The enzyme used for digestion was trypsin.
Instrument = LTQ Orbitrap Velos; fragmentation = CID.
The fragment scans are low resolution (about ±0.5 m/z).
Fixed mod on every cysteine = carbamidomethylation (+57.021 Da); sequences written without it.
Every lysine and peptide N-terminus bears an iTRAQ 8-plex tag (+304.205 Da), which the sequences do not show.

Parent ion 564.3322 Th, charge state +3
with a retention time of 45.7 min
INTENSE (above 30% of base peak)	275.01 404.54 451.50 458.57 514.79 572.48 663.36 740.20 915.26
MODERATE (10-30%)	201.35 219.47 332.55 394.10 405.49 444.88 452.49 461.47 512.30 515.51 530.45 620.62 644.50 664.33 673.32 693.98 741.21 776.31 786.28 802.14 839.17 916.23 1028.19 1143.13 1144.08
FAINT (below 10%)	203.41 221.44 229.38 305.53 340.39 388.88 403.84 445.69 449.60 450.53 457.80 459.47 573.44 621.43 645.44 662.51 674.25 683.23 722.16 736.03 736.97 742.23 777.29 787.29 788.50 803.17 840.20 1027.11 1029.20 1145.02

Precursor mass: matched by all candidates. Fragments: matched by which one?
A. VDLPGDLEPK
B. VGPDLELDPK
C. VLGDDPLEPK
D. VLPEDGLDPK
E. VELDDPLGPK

Answer: B
Tally of matched b and y ions: 7 for A, 14 for B, 5 for C, 11 for D and 5 for E.

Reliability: firm
Assignments:
- y1, 451.50
- y2++, 275.01
- y3, 663.36
- y4, 776.31
- y4++, 388.88
- y9++, 644.50
- b1, 404.54
- b2, 461.47
- b4, 673.32
- b5, 786.28
- b5++, 394.10
- b6, 915.26
- b6++, 458.57
- b7++, 514.79
- b8++, 572.48
- b9++, 620.62
- a3 or y2-H2O, 530.45
- b1 isotope, 405.49
- y1 isotope, 452.49
- y3 isotope, 664.33
- b4 isotope, 674.25
- y4 isotope, 777.29
- b5 isotope, 787.29
- b6 isotope, 916.23